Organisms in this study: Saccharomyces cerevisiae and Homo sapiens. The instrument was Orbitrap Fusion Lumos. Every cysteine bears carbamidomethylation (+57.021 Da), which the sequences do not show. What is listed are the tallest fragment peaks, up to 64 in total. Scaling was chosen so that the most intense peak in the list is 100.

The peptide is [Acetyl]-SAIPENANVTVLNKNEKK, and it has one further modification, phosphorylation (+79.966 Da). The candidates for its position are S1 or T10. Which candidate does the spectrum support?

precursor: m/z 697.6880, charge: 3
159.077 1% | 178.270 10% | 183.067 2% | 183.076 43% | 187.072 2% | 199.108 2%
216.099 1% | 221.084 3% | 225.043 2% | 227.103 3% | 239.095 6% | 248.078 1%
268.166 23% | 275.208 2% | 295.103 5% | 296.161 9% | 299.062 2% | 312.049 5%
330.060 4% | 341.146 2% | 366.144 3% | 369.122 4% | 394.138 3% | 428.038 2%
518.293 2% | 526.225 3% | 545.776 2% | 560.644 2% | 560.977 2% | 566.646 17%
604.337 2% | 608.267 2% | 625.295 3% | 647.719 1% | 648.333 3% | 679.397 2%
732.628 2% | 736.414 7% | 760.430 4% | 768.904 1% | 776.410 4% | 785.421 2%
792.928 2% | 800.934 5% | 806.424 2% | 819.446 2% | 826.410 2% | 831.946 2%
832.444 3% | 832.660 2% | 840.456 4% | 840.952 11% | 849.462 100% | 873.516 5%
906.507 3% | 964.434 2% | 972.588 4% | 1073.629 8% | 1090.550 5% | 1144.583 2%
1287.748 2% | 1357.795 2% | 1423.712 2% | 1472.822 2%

Fits S1, not T10: y13^2+ at 736.414, y15^2+ at 849.462 and y9 at 1073.629. The modification is placed on S1, which gives [Acetyl]-S[Phospho]AIPENANVTVLNKNEKK.

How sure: 0.99
Labelled peaks:
183.076	b2-98
199.108	internal PE-28
227.103	internal PE
275.208	y2
296.161	b3-98
341.146	internal PEN
366.144	a3
394.138	b3
518.293	y4
526.225	internal PENAN
566.646	y15^3+
604.337	y16^3+
625.295	internal PENANV
679.397	y12^2+
736.414	y13^2+
760.430	y6
800.934	y14^2+
840.456	y15-18^2+
840.952	y15-17^2+
849.462	y15^2+
873.516	y7
972.588	y8
1073.629	y9